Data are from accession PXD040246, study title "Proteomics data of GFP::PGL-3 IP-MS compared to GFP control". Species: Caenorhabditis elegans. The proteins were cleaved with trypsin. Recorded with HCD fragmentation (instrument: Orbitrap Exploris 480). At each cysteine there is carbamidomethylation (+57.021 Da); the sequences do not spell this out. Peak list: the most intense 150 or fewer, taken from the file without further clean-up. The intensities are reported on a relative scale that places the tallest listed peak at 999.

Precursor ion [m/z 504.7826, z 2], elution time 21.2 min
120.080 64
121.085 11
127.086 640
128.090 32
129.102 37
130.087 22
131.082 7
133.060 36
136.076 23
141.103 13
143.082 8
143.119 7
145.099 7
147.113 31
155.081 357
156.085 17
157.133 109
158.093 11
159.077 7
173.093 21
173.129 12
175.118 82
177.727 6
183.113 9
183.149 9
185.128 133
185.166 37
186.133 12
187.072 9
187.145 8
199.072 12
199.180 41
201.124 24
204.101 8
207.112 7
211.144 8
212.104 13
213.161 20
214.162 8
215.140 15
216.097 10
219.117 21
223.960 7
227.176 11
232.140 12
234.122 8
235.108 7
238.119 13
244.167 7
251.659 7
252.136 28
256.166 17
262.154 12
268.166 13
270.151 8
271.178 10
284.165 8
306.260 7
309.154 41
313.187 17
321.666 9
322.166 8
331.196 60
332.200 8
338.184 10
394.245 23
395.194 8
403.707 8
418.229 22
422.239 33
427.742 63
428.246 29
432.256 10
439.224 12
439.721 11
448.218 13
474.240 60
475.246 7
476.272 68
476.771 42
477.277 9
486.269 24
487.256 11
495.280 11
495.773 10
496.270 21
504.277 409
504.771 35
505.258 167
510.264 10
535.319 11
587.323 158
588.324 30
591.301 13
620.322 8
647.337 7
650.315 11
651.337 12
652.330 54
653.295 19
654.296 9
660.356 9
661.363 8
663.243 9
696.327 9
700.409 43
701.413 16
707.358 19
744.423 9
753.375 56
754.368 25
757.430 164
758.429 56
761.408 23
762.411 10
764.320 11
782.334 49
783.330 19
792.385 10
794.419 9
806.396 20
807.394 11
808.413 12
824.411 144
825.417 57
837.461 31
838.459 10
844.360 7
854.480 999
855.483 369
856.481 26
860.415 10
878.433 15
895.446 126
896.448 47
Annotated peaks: 854.480 (y_8); 127.086 (a_2); 855.483 (y_8 13C); 155.081 (b_2); 757.430 (y_7); 587.323 (y_5); 175.118 (y_1); 476.272 (y_9^2); 427.742 (y_8^2); 474.240 (y_4); 758.429 (y_7 13C); 700.409 (y_6); 476.771 (y_9^2 13C); 309.154 (b_4); 199.180 (int II-28); 422.239 (b_5); 128.090 (a_2 13C); 837.461 (y_8-17); 588.324 (y_5 13C); 428.246 (y_8^2 13C); 252.136 (b_3); 856.481 (y_8 13C2); 394.245 (a_5); 496.270 (precursor-17^2); 156.085 (b_2 13C); 701.413 (y_6 13C); 268.166 (int PGI); 232.140 (y_2); 158.093 (y_1-17); 535.319 (b_6); 227.176 (int II); 838.459 (y_8-17 13C); 495.773 (precursor-18^2); 477.277 (y_9^2 13C2); 234.122 (b_3-18); 475.246 (y_4 13C)
Putative IDs:
1. GPPGIINQGR | secure
Molecular formula: C43H73N15O13; Monoisotopic mass: 1007.5512 Da; Precursor mass error: -0.6 ppm; Share of listed intensity explained: 58%; Measured neutral mass: 1007.551 Da